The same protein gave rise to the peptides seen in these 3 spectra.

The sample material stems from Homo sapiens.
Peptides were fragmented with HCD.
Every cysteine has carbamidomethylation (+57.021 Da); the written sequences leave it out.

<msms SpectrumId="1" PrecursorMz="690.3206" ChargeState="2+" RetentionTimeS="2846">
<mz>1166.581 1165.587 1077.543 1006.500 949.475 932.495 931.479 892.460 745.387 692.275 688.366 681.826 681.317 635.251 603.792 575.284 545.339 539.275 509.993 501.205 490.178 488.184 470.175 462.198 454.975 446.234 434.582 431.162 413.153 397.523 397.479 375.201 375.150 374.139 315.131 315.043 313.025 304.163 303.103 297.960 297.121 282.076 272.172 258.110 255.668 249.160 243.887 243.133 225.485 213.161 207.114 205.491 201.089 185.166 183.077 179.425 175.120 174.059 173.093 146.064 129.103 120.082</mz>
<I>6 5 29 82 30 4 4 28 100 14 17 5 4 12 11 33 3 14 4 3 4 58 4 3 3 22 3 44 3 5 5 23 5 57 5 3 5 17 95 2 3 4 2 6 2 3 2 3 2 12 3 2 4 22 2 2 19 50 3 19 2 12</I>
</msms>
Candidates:
  [+42.0106]-MEAGGFGLEAAER, 0.99
Fragment ions:
F immonium: 120.082
a1: 146.064
int. EA-28: 173.093
b1: 174.059
y1: 175.120
int. EA-18: 183.077
int. EA: 201.089
int. LE: 243.133
int. EAG: 258.110
b2: 303.103
y2: 304.163
int. EAGG: 315.131
b3: 374.139
y3: 375.201
b4-18: 413.153
b4: 431.162
y4: 446.234
b5-18: 470.175
b5: 488.184
y11^2: 539.275
y5: 575.284
y12^2: 603.792
b6: 635.251
prec-18^2: 681.317
y6: 688.366
b7: 692.275
y7: 745.387
y8: 892.460
y9-18: 931.479
y9: 949.475
y10: 1006.500
y11: 1077.543

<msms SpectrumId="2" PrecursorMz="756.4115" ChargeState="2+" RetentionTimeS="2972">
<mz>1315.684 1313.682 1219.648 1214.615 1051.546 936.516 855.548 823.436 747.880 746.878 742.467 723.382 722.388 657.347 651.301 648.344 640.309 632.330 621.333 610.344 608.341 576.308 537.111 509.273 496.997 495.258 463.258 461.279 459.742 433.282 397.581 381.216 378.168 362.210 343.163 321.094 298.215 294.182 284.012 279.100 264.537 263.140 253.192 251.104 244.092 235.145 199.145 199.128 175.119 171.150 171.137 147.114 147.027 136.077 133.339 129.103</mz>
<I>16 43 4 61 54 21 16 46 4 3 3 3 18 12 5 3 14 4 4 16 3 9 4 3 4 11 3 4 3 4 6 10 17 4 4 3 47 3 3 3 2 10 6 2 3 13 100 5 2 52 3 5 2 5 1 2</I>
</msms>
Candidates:
  VVVYDITNINSFK, 0.99
Fragment ions:
y1-18: 129.103
Y immonium: 136.077
y1: 147.114
a2: 171.150
b2: 199.145
int. VY-28: 235.145
int. YD-28: 251.104
int. VY: 263.140
int. YD: 279.100
y2: 294.182
b3: 298.215
int. VVY: 362.210
int. VYD: 378.168
y3: 381.216
a4: 433.282
b4: 461.279
y4: 495.258
b5: 576.308
y5: 608.341
y11-18^2: 648.344
y11^2: 657.347
y6: 722.388
y7: 823.436
y8: 936.516
y9: 1051.546
y10: 1214.615
y11: 1313.682

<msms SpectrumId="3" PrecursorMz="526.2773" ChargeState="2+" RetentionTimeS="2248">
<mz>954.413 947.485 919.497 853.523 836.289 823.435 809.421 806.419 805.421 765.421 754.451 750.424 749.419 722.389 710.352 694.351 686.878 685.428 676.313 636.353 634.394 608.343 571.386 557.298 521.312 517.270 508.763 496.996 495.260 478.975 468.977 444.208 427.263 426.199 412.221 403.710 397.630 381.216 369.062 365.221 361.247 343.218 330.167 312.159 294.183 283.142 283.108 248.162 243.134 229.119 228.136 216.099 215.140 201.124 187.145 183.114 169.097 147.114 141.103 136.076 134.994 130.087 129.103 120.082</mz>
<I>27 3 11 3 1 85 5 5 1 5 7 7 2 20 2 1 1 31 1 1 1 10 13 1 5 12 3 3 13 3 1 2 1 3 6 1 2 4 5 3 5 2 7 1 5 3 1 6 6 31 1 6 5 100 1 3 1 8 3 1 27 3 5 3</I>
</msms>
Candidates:
  DITNINSFK, 0.99
Fragment ions:
F immonium: 120.082
y1-18: 129.103
y1-17: 130.087
y1: 147.114
int. IT-28: 187.145
a2: 201.124
int. IT: 215.140
int. TN: 216.099
int. NI: 228.136
b2: 229.119
y2: 294.183
b3-18: 312.159
b3: 330.167
y3: 381.216
y7-17^2: 403.710
y7^2: 412.221
b4-18: 426.199
b4: 444.208
y4: 495.260
prec-18^2: 517.270
b5: 557.298
y5: 608.343
y6: 722.389
y7-18: 805.421
y7: 823.435
y8-17: 919.497

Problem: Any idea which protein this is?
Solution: Ras-related protein Rab-41 (RAB41, Q5JT25).

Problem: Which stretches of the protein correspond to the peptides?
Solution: MEAGGFGLEAAER (11-23), VVVYDITNINSFK (108-120), DITNINSFK (112-120).

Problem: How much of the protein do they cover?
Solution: 12% (26 of 222 residues).